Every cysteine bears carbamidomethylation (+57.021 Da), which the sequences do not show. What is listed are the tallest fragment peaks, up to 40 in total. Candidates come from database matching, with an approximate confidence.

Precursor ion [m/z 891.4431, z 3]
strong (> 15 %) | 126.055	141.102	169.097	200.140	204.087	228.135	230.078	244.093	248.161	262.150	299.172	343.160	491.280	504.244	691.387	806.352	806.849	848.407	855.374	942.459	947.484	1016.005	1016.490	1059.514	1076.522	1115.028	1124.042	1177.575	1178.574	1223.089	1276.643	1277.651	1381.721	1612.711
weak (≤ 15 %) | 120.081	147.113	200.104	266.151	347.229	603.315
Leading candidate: NLAQQSFNMEQANYTIQSLKDTK, probability 90%
PTMs: none; Monoisotopic mass: 2671.2912 Da; Mass error: +6.1 ppm; Intensity explained: 39%; Bonds covered: 9 of 22; Organism: Homo sapiens; Stretches of unproven order: N1-L2, N8-Q11, A12-L19, K20-D21
Identified fragments: {"120.081": "imm(F)", "147.113": "y1", "200.104": "int(AQ)", "200.140": "a2", "228.135": "b2", "248.161": "y2", "299.172": "b3", "491.280": "y4", "942.459": "y16^2", "1016.005": "y17^2", "1059.514": "y18^2", "1115.028": "y19-NH3^2", "1178.574": "y20-H2O^2", "1223.089": "y21^2", "1381.721": "y12"}

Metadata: Derived from Homo sapiens. Fragmentation mode: HCD.